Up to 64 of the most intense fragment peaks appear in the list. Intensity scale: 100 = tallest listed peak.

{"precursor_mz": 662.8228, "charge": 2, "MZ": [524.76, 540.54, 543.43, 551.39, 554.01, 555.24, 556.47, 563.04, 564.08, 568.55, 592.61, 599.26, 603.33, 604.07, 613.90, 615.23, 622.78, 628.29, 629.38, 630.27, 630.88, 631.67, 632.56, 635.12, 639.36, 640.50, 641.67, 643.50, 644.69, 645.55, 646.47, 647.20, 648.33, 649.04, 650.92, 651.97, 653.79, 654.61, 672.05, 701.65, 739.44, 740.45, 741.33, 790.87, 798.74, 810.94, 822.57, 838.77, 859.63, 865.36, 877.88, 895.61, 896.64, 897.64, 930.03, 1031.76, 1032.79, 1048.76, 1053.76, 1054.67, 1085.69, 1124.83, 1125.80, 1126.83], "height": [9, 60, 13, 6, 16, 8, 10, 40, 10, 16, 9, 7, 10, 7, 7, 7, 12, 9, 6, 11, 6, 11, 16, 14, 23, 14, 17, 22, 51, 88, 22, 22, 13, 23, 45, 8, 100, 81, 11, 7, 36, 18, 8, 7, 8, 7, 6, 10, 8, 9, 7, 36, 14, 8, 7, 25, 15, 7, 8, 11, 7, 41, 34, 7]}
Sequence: TVAGTGVAGYEDGK
Confidence in the match: high
Modified residues: none
Precursor mass error: +0.3 ppm
Cleavages seen: 4 of 13
Order not fixed by the main ion series: T1-V2, G4-T5, G6-V7, A8-K14
Peak identities: 739.44 [y7] | 895.61 [y9] | 1053.76 [y11] | 1124.83 [y12] | 563.04 [y12²⁺] | 568.55 [b7-H2O] | 859.63 [b10-H2O] | 653.79 [prec-H2O²⁺] | 740.45 [y7 M+1] | 896.64 [y9 M+1] | 1125.80 [y12 M+1]

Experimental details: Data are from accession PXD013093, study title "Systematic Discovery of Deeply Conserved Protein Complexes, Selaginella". The sample is from Selaginella moellendorffii. The sample: run type: fraction series; material: green tissue; extract: native protein extract, size exclusion chromatography; fraction: SEC fraction 26. enzyme=trypsin. Which instrument? Orbitrap Fusion Lumos. Fragment tolerance: 0.5 m/z.